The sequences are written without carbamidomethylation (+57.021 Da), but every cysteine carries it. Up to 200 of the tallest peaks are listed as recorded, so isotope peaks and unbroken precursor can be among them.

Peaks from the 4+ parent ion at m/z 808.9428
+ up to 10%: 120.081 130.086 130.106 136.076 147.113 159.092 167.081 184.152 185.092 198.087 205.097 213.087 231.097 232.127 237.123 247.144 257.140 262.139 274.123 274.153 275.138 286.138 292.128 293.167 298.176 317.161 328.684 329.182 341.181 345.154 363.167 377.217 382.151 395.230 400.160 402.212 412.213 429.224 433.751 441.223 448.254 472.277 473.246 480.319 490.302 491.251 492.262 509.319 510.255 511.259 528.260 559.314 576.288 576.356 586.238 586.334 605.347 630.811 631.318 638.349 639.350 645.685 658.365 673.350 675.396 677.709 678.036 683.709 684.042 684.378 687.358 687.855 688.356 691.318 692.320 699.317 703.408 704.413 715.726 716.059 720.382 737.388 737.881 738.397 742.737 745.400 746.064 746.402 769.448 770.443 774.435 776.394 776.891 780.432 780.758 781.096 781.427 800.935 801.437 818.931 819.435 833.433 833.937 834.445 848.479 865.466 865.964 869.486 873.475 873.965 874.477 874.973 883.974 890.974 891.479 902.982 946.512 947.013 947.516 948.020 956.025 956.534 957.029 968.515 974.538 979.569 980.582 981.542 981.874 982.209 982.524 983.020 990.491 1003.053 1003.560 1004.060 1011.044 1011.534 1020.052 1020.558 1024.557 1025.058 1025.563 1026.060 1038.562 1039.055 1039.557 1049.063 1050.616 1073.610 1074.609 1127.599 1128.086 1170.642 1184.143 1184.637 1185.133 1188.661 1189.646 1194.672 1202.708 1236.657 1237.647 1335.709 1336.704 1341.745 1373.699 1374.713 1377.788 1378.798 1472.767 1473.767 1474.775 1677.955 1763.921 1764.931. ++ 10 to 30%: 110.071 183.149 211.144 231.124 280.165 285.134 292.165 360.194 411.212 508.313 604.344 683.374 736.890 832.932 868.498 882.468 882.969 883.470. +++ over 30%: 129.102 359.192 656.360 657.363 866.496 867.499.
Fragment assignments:
147.113 → y1
262.139 → y2
359.192 → y3
472.277 → y4
656.360 → y6
328.684 → y6++
769.448 → y7
866.496 → y8
433.751 → y8++
1050.616 → y10
1194.672 → y12
1341.745 → y13
292.165 → b2
429.224 → b3
576.288 → b4
691.318 → b5
990.491 → b7
776.394 → b11++
832.932 → b12++
1763.921 → b13
882.468 → b13++
946.512 → b14++
1020.052 → b15++
1127.599 → b18++
1184.143 → b19++
129.102 → y1-H2O
130.086 → y1-NH3
341.181 → y3-H2O
638.349 → y6-H2O
848.479 → y8-H2O
274.153 → b2-H2O
275.138 → b2-NH3
411.212 → b3-H2O
1011.044 → b15-H2O++
167.081 → int. PS-H2O
183.149 → int. IP-CO
185.092 → int. PS
205.097 → int. FG
211.144 → int. IP
213.087 → int. PD
257.140 → int. HF-CO
280.165 → int. IPS-H2O
285.134 → int. HF
292.128 → int. FGS
298.176 → int. IPS
329.182 → int. GSAI
363.167 → int. FGSA
395.230 → int. PIPS
400.160 → int. HFD
508.313 → int. PIPSL
510.255 → int. PSLPD
586.238 → int. HFDW
110.071 → immonium H
120.081 → immonium F
136.076 → immonium Y
159.092 → immonium W
130.106 → y1-H2O isotope
184.152 → int. IP-CO isotope
286.138 → int. HF isotope
293.167 → b2 isotope
360.194 → y3 isotope
412.213 → b3-H2O isotope
509.319 → int. PIPSL isotope
511.259 → int. PSLPD isotope
639.350 → y6-H2O isotope
657.363 → y6 isotope
658.365 → y6 2nd isotope
692.320 → b5 isotope
776.891 → b11++ isotope
833.433 → b12++ isotope
833.937 → b12++ 2nd isotope
834.445 → b12++ 3rd isotope
867.499 → y8 isotope
868.498 → y8 2nd isotope
882.969 → b13++ isotope
883.470 → b13++ 2nd isotope
883.974 → b13++ 3rd isotope
947.013 → b14++ isotope
947.516 → b14++ 2nd isotope
948.020 → b14++ 3rd isotope
1020.558 → b15++ isotope
1184.637 → b19++ isotope
1185.133 → b19++ 2nd isotope
1764.931 → b13 isotope
Candidates, best first: {"YKHFDWLYERLLVKFGSAIPIPSLPDK": "firm, 99%"}
PTMs: none
Precursor mass error: -2.0 ppm
Matched intensity: 64%
Taxon: Homo sapiens
Order not shown by the fragments: Y1-K2, W6-L7, Y8-L11, G16-S17, P22-S23

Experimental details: The sample comes from Homo sapiens. Cleavage enzyme: trypsin. For these spectra the fragmentation method was HCD.